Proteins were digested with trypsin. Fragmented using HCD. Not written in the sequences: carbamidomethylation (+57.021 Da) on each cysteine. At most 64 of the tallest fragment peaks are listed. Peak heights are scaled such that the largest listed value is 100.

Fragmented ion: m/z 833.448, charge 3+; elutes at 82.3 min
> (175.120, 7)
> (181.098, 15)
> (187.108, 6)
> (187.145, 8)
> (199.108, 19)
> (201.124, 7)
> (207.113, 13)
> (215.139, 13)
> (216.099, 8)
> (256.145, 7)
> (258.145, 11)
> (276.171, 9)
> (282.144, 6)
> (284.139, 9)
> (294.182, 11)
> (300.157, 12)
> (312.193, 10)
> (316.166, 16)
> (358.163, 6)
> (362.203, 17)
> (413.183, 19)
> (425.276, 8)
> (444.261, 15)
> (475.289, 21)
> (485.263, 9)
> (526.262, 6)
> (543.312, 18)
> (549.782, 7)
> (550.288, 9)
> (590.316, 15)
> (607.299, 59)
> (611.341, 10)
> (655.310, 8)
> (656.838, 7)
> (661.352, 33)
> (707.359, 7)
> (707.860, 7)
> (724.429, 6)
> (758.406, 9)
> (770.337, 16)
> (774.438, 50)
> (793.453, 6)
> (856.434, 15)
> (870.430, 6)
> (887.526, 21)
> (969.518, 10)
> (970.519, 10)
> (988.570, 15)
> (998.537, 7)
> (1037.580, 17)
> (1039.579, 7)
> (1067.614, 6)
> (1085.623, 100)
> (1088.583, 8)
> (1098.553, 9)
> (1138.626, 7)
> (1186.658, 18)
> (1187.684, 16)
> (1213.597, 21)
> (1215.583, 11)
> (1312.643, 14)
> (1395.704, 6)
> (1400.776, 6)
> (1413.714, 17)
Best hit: PAFKPWELEDVTPTILADLSQK, 99%
Mods: none
Molecular formula: C116H180N26O35
Backbone bonds with an ion: 15 of 21
Precursor neutral mass: 2497.322 Da
Order not fixed by the main ion series: P1-F3, P5-E7, S20-K22
Explained peaks: 181.10 = int(TP-18), 187.15 = int(TI-28), 199.11 = int(TP), 201.12 = int(VT), 215.14 = int(TI), 216.10 = int(SQ), 256.15 = int(PW-28), 258.15 = y2-17, 276.17 = int(FK), 282.14 = int(TPT-18), 284.14 = int(PW), 294.18 = int(PTI-18), 300.16 = int(TPT), 312.19 = int(PTI), 316.17 = b3, 358.16 = int(LED), 362.20 = y3, 413.18 = int(PWE), 425.28 = int(PTIL), 444.26 = b4, 475.29 = y4, 485.26 = b8^2+, 543.31 = y10^2+, 549.78 = b9^2+, 550.29 = b9^2+ M+1, 590.32 = y5, 607.30 = b10^2+, 611.34 = int(PTILAD), 655.31 = int(PWELE), 656.84 = b11^2+, 661.35 = y6, 707.36 = b12^2+, 707.86 = b12^2+ M+1, 770.34 = int(PWELED), 774.44 = y7, 856.43 = b7, 887.53 = y8, 969.52 = b8, 970.52 = y17-18^2+, 988.57 = y9, 1067.61 = y10-18, 1085.62 = y10, 1098.55 = b9, 1186.66 = y11, 1213.60 = b10, 1312.64 = b11, 1395.70 = b12-18, 1400.78 = y13, 1413.71 = b12